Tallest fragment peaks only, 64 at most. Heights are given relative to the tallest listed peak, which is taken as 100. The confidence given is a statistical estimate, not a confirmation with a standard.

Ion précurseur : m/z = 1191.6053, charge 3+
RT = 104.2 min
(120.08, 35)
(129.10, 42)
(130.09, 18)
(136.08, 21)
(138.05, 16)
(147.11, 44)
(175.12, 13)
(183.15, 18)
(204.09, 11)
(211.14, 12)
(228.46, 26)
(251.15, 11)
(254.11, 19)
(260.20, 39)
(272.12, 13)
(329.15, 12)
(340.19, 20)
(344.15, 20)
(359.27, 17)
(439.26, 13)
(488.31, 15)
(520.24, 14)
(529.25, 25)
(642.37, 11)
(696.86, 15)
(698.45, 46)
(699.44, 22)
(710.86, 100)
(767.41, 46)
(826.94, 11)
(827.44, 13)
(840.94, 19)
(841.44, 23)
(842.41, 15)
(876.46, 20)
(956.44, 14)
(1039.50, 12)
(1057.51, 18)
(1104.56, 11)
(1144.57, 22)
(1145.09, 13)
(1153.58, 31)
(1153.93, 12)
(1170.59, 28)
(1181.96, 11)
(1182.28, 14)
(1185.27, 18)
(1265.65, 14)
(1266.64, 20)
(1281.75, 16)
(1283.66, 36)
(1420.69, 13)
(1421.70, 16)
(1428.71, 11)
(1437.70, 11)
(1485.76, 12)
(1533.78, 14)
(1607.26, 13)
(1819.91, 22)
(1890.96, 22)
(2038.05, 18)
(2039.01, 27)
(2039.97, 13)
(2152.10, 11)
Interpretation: (ac)-ATGGQQKENTLLHLFAGGCGGTVGAIFTCPLEVIK
Probability correct: 0.90
Alternatives: -
Molecular formula: C158H254N42O48S2 | Share of listed intensity explained: 56% | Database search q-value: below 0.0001 | From protein: Solute carrier family 25 member 33 (SLC25A33, Q9BSK2) | Precursor neutral mass: 3571.794 Da | Residues whose order the peaks leave open: T2-G3, Q5-N9, G17-C29, P30-L31
Assigned peaks:
147.11 y1 +K
260.20 y2 +I
359.27 y3 +V
488.31 y4 +E
698.45 y6 +PL
1153.93 y34³⁺
272.12 b3 +(ac)-ATG
329.15 b4 +G
956.44 b9
529.25 b10²⁺ +T
1283.66 b12 +LL
710.86 b13²⁺ +H
767.41 b14²⁺ +L
840.94 b15²⁺ +F
876.46 b16²⁺ +A
129.10 y1-H2O
130.09 y1-NH3
254.11 b3-H2O
520.24 b10-H2O²⁺
1265.65 b12-H2O
1266.64 b12-NH3
183.15 internal PL-CO
211.14 internal PL
251.15 internal LH
340.19 internal PLE
344.15 internal TGGQ
439.26 internal PLEV
120.08 immonium F
841.44 b15²⁺ 13C

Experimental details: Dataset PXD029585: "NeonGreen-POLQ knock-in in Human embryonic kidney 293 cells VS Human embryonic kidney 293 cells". Source species: Homo sapiens. Nuclear extracts (5 mg) immunoprecipitated with mNeonGreen-Trap magnetic agarose beads, on-bead trypsin/LysC digestion, C18 StageTip desalting; label-free nanoLC-MS/MS on Orbitrap Exploris 480. Sample details: strain: HEK-293T; material: nuclear extract; extract: mNeonGreen-Trap immunoprecipitation. Digestion enzyme: trypsin. Instrument: Orbitrap Exploris 480, HCD.